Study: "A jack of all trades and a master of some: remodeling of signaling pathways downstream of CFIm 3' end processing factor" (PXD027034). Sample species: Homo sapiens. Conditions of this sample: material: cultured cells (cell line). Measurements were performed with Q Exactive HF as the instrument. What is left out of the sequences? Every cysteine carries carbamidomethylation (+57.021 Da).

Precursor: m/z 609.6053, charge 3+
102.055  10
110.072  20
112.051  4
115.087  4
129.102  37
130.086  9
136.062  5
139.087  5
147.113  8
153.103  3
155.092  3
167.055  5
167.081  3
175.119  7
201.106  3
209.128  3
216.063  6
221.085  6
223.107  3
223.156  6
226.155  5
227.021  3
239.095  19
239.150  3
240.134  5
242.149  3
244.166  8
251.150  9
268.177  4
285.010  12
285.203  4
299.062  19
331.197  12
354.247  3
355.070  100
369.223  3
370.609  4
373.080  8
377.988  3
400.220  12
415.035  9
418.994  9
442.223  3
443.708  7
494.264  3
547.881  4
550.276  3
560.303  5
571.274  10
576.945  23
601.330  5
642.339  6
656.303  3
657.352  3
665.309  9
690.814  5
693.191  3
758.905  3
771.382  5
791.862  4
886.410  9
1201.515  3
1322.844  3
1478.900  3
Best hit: unassigned